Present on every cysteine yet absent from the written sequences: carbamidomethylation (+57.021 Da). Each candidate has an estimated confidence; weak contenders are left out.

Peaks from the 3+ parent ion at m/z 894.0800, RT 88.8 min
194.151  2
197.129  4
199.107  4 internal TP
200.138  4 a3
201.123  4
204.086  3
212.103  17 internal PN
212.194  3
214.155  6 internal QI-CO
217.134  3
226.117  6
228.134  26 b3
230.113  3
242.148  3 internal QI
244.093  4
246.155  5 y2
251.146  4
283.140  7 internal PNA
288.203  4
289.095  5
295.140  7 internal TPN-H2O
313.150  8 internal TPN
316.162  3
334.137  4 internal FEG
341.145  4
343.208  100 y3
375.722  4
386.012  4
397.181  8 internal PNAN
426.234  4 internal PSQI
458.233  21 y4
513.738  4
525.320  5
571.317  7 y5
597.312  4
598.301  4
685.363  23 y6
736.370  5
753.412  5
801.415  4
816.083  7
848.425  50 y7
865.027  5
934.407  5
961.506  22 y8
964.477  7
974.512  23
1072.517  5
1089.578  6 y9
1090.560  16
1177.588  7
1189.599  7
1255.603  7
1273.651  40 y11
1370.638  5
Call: GAVFEGCGMTPNANPSQIYNIDPAR selected as M+1 [75%]; GAVFEGCGMTPNAN(deam)PSQIYNIDPAR [10%]; GAVFEGCGMTPN(deam)ANPSQIYNIDPAR [5%]
Protein: Serine--tRNA ligase, mitochondrial (SARS2, Q9NP81)
Species: Homo sapiens

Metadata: The sample analysed here came from Homo sapiens. Cleaved with trypsin. Precursor fragmentation: HCD.